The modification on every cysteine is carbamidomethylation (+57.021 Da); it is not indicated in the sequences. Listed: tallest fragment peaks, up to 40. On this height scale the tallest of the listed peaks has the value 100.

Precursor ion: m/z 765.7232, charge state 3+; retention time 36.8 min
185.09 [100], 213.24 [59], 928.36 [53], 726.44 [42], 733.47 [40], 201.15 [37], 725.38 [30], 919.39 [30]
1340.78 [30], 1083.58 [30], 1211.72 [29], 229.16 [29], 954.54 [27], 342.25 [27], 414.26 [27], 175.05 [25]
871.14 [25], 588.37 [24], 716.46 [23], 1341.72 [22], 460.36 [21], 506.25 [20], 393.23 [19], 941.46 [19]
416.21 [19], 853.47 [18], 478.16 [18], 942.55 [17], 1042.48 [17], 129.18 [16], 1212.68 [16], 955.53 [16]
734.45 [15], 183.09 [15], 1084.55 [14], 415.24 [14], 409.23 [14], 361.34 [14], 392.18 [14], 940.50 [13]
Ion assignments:
  175.05 y1
  361.34 y3
  460.36 y4
  588.37 y5
  716.46 y6
  853.47 y7
  954.54 y8
  1083.58 y9
  1211.72 y10
  1340.78 y11
  928.36 y16^2
  1042.48 y18^2
  213.24 b2
  342.25 b3
  725.38 b7-17
  185.09 a2
Suggested sequence: LVEVN[Deamidated]GENVEKETHQQVVSR
Probability correct: 75%
Also possible: LVEVNGEN[Deamidated]VEKETHQQVVSR (25%)
Too few site-determining ions to place the modification firmly.
From protein: Na(+)/H(+) exchange regulatory cofactor NHE-RF1 (NHERF1, O14745)

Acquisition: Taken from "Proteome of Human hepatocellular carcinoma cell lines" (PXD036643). Origin (species): Homo sapiens. Conditions of this sample: run type: fraction series; strain: HCCLM3; material: cultured cells; health: hepatocellular carcinoma; medium: DMEM with 10% fetal bovine serum; extract: whole-cell lysate tryptic peptides, high-pH reversed-phase fractionated; fraction: 3. Digestion protease: trypsin. These are HCD spectra acquired on Q Exactive HF. MS2 resolution: low (0.5 m/z tolerance).